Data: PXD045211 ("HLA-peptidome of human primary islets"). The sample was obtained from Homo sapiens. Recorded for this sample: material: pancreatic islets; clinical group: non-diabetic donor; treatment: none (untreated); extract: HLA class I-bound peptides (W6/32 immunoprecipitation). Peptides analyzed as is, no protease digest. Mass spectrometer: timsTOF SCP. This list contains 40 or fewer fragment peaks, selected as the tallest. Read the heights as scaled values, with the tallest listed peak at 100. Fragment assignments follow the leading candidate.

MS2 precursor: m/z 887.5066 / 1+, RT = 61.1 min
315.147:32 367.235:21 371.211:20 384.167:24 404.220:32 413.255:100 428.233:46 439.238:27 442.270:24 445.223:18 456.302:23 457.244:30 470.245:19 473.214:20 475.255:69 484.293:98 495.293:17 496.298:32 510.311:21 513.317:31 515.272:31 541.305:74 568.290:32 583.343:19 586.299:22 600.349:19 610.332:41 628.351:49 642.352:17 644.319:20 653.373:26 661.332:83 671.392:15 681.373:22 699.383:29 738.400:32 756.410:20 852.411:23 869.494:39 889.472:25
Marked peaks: 315.147 int(WAG); 371.211 int(LWA); 404.220 y5; 413.255 b3; 428.233 int(LWAG); 456.302 a4; 457.244 y6-H2O; 475.255 y6; 484.293 b4; 513.317 a5; 541.305 b5; 600.349 a6; 610.332 b6-H2O; 628.351 b6; 661.332 y7; 671.392 a7; 681.373 b7-H2O; 699.383 b7; 738.400 b8-H2O; 756.410 b8; 869.494 precursor-H2O
Assignment: LLWAGSAGL 99%
Mods: none; Chemical formula: C42H66N10O11; Theoretical neutral mass: 886.4913 Da; Precursor error: +9.1 ppm; Backbone bonds with an ion: 7 of 8; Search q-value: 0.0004; Source protein: 1-acyl-sn-glycerol-3-phosphate acyltransferase alpha (AGPAT1, Q99943); Protein positions: 129-137; Measured neutral mass: 886.499 Da